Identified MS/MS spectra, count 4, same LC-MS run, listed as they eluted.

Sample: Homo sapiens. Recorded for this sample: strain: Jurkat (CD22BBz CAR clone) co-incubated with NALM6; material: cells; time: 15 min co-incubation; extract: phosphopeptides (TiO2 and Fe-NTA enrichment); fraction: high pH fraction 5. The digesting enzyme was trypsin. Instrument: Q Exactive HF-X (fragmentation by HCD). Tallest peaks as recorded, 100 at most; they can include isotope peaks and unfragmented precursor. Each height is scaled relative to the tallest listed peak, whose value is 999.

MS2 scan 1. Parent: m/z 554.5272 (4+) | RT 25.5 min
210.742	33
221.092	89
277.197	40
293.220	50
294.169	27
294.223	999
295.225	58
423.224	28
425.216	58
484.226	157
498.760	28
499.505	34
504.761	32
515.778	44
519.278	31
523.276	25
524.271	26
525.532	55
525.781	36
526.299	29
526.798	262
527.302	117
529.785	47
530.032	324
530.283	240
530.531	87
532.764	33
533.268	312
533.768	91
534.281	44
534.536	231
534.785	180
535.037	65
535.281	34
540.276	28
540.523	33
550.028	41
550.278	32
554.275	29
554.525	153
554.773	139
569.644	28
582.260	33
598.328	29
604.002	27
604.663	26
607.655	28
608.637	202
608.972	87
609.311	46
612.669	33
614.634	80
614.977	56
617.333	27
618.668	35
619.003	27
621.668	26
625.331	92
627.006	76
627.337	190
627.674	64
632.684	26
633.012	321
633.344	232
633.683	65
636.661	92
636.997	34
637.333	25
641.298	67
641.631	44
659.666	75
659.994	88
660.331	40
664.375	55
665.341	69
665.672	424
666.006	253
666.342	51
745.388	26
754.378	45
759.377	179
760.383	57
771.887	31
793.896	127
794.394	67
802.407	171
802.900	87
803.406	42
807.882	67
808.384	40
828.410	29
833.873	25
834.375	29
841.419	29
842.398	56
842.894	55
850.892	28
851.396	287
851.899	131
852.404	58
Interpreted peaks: 294.22 = y2, 664.38 = y6, 526.80 = y9^2, 569.64 = y13^3, 607.66 = y14^3, 636.66 = y15^3, 665.67 = y16^3, 499.51 = y16^4, 540.28 = y17^4, 221.09 = b2, 834.38 = b7, 498.76 = b8^2, 582.26 = b9^2, 641.30 = b16^3, 277.20 = y2-NH3, 533.27 = b9-H3PO4^2, 530.03 = precursor-H3PO4^4, 550.03 = precursor-H2O^4, 550.28 = precursor-NH3^4, 554.53 = precursor^4, 295.23 = y2 isotope, 527.30 = y9^2 isotope, 530.28 = precursor-H3PO4^4 isotope, 530.53 = precursor-H3PO4^4 2nd isotope, 533.77 = b9-H3PO4^2 isotope, 540.52 = y17^4 isotope, 554.77 = precursor^4 isotope, 637.00 = y15^3 isotope, 637.33 = y15^3 2nd isotope, 641.63 = b16^3 isotope, 666.01 = y16^3 isotope, 666.34 = y16^3 2nd isotope
Leading candidate: GYSSNYR(+6.02)R(+6.02)S(+79.97)PER(+6.02)PTGDLR(+6.02)
P(correct): 95%

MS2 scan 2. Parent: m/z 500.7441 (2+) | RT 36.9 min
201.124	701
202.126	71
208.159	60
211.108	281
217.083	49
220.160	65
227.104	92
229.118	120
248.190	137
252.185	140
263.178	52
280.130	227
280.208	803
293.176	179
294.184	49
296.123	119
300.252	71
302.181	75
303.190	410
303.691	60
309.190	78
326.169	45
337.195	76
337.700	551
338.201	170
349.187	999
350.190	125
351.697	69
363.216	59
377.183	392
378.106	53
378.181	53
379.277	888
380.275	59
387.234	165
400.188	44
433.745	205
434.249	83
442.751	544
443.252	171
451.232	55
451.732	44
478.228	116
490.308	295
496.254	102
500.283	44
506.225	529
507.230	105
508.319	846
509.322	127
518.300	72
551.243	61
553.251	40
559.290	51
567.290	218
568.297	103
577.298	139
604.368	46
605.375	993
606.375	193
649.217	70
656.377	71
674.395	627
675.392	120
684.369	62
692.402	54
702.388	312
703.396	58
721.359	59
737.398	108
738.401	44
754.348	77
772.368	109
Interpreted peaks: 280.21 = y2, 379.28 = y3, 508.32 = y4, 605.38 = y5, 303.19 = y5^2, 772.37 = y6, 229.12 = b2, 263.18 = y2-NH3, 490.31 = y4-H2O, 294.18 = y5-H2O^2, 674.40 = y6-H3PO4, 337.70 = y6-H3PO4^2, 387.23 = y7-H3PO4^2, 211.11 = b2-H2O, 378.11 = b3-H2O, 201.12 = a2, 227.10 = int PE, 326.17 = int PEV, 202.13 = a2 isotope, 303.69 = y5^2 isotope, 338.20 = y6-H3PO4^2 isotope, 509.32 = y4 isotope, 606.38 = y5 isotope
Leading candidate: EVS(+79.97)PEVVR(+6.02)
P(correct): 99%

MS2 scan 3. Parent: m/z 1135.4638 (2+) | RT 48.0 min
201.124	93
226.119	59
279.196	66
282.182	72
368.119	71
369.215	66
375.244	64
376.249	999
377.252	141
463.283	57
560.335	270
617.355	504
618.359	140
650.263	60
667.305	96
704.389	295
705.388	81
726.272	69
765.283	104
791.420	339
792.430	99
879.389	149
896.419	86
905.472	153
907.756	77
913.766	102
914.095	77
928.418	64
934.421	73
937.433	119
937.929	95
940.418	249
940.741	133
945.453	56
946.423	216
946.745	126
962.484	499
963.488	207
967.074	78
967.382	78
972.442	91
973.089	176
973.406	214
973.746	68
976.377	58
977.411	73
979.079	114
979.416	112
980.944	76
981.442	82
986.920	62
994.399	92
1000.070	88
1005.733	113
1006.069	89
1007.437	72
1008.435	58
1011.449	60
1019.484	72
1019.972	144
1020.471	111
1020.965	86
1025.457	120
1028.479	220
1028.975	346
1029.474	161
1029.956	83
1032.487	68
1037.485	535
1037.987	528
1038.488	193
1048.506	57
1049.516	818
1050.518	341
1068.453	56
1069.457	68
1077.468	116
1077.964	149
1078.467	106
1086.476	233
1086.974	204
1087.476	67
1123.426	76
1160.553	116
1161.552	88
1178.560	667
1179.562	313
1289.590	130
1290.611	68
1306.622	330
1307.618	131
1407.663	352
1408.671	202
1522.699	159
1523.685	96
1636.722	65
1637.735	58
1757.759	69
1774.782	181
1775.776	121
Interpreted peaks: 279.20 = y3, 376.25 = y4, 463.28 = y5, 560.34 = y6, 617.36 = y7, 704.39 = y8, 791.42 = y9, 905.47 = y10, 962.48 = y11, 1049.52 = y12, 1178.56 = y13, 1306.62 = y14, 1407.66 = y15, 1522.70 = y16, 1636.72 = y17, 201.12 = b2, 945.45 = y11-NH3, 1032.49 = y12-NH3, 1160.55 = y13-H2O, 1289.59 = y14-NH3, 282.18 = b3-H2O, 369.22 = b4-H3PO4, 765.28 = b7-H3PO4, 994.40 = b9-H3PO4, 1123.43 = b10-H3PO4, 1086.48 = precursor-H3PO4^2, 226.12 = int PGA, 377.25 = y4 isotope, 618.36 = y7 isotope, 705.39 = y8 isotope, 792.43 = y9 isotope, 963.49 = y11 isotope, 1050.52 = y12 isotope, 1086.97 = precursor-H3PO4^2 isotope, 1087.48 = precursor-H3PO4^2 2nd isotope, 1161.55 = y13-H2O isotope, 1179.56 = y13 isotope, 1307.62 = y14 isotope, 1408.67 = y15 isotope, 1637.74 = y17 isotope
Leading candidate: LSVS(+79.97)S(+79.97)NDTQESGNSSGPSPGAK(+4.03)
P(correct): 90%
Lower-ranked matches: LS(+79.97)VSS(+79.97)NDTQESGNSSGPSPGAK(+4.03) (prob. 5%)

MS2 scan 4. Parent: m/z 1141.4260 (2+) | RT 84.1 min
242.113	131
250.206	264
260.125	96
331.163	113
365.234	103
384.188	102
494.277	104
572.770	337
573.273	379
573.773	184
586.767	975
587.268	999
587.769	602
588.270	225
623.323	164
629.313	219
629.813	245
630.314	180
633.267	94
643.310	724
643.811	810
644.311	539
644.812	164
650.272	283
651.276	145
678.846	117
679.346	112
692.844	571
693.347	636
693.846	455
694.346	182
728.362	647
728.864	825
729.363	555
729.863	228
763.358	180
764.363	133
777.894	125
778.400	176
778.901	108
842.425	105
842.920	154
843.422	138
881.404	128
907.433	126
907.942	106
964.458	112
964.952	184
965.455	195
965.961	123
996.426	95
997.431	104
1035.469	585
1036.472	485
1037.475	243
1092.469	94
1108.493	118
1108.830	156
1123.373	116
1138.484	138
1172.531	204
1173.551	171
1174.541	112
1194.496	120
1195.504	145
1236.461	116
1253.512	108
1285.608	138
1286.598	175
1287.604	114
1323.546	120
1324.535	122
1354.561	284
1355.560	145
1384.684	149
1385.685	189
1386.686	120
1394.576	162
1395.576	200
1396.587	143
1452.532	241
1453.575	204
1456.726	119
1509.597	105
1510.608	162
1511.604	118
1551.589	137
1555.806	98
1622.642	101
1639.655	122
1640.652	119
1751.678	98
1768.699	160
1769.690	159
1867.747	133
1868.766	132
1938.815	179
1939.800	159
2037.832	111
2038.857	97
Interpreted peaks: 260.13 = b3, 331.16 = b4, 633.27 = b7, 1123.37 = y9-H3PO4, 1236.46 = y10-H3PO4, 1452.53 = y12-H3PO4, 1551.59 = y13-H3PO4, 1622.64 = y14-H3PO4, 242.11 = b3-H2O, 384.19 = b5-H2O
Leading candidate: TSAAAC(+57.02)AVTDLS(+79.97)DDS(+79.97)DFDEK(+4.03)
P(correct): 90%